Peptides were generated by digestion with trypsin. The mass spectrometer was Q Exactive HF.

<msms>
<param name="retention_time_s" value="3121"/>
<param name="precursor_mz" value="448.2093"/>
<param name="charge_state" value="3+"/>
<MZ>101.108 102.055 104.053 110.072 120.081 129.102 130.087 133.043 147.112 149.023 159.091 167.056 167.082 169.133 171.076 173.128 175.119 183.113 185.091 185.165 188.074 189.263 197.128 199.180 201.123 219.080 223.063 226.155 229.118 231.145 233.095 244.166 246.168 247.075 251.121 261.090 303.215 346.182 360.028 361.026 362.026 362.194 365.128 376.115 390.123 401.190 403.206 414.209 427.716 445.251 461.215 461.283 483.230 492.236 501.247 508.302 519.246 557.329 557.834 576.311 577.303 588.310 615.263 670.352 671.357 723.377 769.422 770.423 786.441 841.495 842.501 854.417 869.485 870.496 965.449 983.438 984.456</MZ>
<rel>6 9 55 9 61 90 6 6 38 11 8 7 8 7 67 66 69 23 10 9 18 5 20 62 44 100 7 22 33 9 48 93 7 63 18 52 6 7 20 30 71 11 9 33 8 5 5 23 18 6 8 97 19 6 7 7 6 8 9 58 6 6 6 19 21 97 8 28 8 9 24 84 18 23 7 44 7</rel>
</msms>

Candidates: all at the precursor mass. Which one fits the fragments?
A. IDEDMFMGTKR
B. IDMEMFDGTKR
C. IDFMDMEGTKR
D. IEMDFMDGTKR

The peptide is IDMEMFDGTKR (B).

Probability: 99%
Interpreted peaks: 101.108 = immonium K, 102.055 = immonium E, 104.053 = immonium M, 120.081 = immonium F, 175.119 = y(1), 201.123 = a(2), 229.118 = b(2), 231.145 = y(4)^2, 303.215 = y(2), 362.194 = y(6)^2, 376.115 = int. DME, 427.716 = y(7)^2, 461.283 = y(4), 483.230 = y(8)-H2O^2, 492.236 = y(8)^2, 576.311 = y(5), 615.263 = y(10)^2, 723.377 = y(6), 854.417 = y(7), 965.449 = y(8)-H2O